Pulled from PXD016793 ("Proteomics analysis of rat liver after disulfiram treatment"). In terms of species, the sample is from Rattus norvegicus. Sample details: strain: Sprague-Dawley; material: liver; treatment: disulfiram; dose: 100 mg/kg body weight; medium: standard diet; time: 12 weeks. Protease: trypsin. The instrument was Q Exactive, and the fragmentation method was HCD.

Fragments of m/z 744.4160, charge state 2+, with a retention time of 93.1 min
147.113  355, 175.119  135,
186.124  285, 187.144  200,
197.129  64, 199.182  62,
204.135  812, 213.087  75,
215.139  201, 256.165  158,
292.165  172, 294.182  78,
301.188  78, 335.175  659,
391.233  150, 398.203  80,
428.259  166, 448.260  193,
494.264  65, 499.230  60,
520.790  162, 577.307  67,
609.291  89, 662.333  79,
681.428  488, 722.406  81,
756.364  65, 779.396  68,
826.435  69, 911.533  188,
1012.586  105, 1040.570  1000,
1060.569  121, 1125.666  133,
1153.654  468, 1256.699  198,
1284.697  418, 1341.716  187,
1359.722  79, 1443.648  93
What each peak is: 147.11 = y1 +K, 204.14 = y2 +G, 335.18 = y3 +M, 448.26 = y4 +I, 577.31 = y5 +E, 1060.57 = y10, 215.14 = b2 +TL, 428.26 = b4 +GR, 911.53 = b9, 1040.57 = b10 +E, 520.79 = b10++, 1153.65 = b11 +I, 1284.70 = b12 +M, 1341.72 = b13 +G, 186.12 = y2-H2O, 197.13 = b2-H2O, 187.14 = a2, 1125.67 = a11, 1256.70 = a12
Peptide: TLGRPTTLAEIMGK, probability 99%
Chemical formula: C64H114N18O20S
Calculated monoisotopic mass: 1486.8177 Da
Mass error: -0.2 ppm
Bonds covered: 7 of 13
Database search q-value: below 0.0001
Measured neutral mass: 1486.817 Da
Residues the ladder does not order: T1-L2, G3-R4, P5-A9